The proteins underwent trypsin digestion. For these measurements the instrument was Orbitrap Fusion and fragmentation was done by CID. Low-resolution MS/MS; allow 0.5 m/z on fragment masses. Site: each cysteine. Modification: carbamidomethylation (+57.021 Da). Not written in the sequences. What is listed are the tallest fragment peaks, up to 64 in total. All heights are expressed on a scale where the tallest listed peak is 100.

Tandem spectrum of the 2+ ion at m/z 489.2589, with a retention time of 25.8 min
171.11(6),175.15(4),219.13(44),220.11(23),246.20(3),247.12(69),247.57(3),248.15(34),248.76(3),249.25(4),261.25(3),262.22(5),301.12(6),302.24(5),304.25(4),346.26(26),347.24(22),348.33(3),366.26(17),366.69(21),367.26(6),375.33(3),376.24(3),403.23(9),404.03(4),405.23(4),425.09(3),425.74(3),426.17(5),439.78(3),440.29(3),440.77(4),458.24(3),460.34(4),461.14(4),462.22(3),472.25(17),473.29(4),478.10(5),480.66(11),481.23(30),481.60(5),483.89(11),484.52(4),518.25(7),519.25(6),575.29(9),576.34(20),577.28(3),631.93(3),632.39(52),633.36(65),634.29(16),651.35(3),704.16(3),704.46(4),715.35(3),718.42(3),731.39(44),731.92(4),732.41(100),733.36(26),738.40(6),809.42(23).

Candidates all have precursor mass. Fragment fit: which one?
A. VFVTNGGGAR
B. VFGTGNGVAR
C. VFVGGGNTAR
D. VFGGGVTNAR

VFVGGGNTAR, listed as C.

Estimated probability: 99%
Assignments:
732.41	b8
247.12	b2
632.39	y7
731.39	y8
219.13	a2
481.23	parent-17^2+
733.36	b8 iso1
346.26	b3
347.24	y3
366.69	y8^2+
575.29	y6
403.23	b4
518.25	y5
460.34	b5
175.15	y1
375.33	a4
246.20	y2
715.35	b8-17